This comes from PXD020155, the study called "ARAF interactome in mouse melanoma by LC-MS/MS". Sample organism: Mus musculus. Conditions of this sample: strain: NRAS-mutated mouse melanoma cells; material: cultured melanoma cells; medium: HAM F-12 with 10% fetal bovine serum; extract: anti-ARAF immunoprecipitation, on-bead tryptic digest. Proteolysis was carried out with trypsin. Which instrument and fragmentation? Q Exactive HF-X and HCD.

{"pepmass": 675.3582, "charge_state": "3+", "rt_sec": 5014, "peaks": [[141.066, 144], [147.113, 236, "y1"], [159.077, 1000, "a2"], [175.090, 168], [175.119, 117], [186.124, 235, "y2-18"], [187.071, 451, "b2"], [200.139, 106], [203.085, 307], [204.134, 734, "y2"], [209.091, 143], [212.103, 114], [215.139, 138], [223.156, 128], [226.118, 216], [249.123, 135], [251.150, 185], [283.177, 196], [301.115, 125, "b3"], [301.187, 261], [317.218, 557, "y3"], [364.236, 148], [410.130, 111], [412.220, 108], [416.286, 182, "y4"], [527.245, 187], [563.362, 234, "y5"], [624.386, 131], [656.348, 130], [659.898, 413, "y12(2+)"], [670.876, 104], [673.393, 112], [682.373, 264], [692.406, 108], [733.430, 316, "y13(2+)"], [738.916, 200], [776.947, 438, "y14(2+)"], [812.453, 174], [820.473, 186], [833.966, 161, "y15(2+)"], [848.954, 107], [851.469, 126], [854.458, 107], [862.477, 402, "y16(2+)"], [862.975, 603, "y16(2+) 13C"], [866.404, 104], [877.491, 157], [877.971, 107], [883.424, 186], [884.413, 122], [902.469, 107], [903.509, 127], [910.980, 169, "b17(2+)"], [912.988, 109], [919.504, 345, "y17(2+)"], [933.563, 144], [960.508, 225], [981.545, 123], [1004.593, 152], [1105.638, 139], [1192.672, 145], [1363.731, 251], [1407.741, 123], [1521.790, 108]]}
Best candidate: DANGNSFATRLSNIFVIGK
Certainty: 0.99
Modified residues: none | Chemical formula: C89H142N26O28 | Calculated monoisotopic mass: 2023.0487 Da | Explained intensity: 48% | Bonds covered: 11 of 18 | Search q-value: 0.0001 | From protein: Small ribosomal subunit protein eS4 (Rps4x, P62702) | Position in protein: 212-230
Likely interfering peptide: MAVTFIGNSTAIQELFKR (3+, m/z 676.03): y1 175.119, b2 203.085, y5 692.406, y6 820.473, y8 1004.593, y9 1105.638, y10 1192.672, y12 1363.731